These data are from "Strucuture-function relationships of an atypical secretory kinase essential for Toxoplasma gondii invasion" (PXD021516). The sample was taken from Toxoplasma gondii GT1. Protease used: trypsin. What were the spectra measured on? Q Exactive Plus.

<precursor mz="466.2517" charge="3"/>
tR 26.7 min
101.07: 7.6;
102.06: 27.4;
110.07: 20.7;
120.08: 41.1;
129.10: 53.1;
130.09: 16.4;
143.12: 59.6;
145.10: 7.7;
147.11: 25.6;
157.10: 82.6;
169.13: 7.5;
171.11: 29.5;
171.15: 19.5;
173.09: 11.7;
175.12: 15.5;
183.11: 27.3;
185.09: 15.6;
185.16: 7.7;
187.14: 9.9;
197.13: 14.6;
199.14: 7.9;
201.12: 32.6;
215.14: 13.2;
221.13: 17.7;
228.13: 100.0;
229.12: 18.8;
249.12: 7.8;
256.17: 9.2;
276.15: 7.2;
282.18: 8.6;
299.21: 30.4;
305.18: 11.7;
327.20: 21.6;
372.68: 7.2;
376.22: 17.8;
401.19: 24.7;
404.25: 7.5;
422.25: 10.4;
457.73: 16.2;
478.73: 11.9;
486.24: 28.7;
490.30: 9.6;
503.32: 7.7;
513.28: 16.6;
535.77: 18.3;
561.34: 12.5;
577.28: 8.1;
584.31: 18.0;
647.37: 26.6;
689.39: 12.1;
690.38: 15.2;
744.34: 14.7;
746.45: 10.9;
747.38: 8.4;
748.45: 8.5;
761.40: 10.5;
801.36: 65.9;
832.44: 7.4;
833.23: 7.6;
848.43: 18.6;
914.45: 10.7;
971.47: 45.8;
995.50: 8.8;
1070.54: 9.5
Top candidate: VGAVVGLGC[+57.0215]AHAGTK (99%)
Molecular formula: C59H101N19O18S
Calculated monoisotopic mass: 1395.7293 Da
Precursor error: +2.9 ppm
Share of listed intensity explained: 61%
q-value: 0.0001
Source protein: Proteasome 26S regulatory subunit (TGGT1_313410, S7W860)
Species: Toxoplasma gondii
Fragment matches: [(147.11, "y(1)+"), (305.18, "y(3)+"), (376.22, "y(4)+"), (513.28, "y(5)+"), (584.31, "y(6)+"), (744.34, "y(7)+"), (372.68, "y(7)++"), (801.36, "y(8)+"), (401.19, "y(8)++"), (914.45, "y(9)+"), (457.73, "y(9)++"), (971.47, "y(10)+"), (486.24, "y(10)++"), (1070.54, "y(11)+"), (535.77, "y(11)++"), (157.10, "b(2)+"), (228.13, "b(3)+"), (327.20, "b(4)+"), (130.09, "y(1)-NH3+"), (129.10, "a(2)+"), (299.21, "a(4)+"), (143.12, "internal AV-CO"), (171.11, "internal AV"), (171.15, "internal VV-CO"), (199.14, "internal VV"), (256.17, "internal VVG"), (110.07, "imm(H)")]